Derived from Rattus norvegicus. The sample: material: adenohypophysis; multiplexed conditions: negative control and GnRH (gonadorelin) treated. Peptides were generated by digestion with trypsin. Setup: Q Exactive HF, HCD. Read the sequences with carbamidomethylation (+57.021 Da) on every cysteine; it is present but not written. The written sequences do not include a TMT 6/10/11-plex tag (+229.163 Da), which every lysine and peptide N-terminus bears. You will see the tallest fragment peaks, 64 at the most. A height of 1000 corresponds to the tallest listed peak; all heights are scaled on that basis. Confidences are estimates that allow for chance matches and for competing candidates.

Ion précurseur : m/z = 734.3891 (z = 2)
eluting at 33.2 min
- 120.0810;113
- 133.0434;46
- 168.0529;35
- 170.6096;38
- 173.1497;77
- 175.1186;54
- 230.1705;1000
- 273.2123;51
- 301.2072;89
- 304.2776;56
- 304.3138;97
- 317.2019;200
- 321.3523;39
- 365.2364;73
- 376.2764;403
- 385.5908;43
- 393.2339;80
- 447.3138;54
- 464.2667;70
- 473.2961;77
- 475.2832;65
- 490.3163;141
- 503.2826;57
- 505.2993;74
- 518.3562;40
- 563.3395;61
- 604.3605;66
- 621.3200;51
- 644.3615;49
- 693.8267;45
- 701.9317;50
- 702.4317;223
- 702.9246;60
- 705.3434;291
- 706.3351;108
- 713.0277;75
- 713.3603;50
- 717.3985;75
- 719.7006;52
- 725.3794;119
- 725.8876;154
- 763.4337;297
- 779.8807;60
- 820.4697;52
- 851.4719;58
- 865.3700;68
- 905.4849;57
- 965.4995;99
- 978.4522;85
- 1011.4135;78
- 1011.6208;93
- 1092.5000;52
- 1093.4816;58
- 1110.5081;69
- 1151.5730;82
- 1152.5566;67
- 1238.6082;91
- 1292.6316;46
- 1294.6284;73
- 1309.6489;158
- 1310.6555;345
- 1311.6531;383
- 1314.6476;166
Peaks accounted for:
- C(cam) immonium, 133.0434
- tag ion, 230.1705
- b1, 317.2019
- y1, 376.2764
- y2-NH3, 473.2961
- a2, 475.2832
- y2, 490.3163
- b2, 503.2826
- b4, 705.3434
- p-H2O++, 725.3794
- p-H2O++ isotope, 725.8876
- y4, 763.4337
- b5, 865.3700
- y6, 965.4995
- b6, 978.4522
- b7, 1092.5000
- y7, 1151.5730
Top hit: SWSDCLNK
Reliability: almost certain, 99%
Mods: only the fixed ones; Elemental formula: C58[13C]8H104N14[15N]2O19S; Theoretical neutral mass: 1466.7593 Da; Precursor error: +2.9 ppm; Explained intensity: 45%; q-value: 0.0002; Protein: FACT complex subunit (Supt16h, D4A4J0); Taxon: Rattus norvegicus; Stretches of unproven order: S3-D4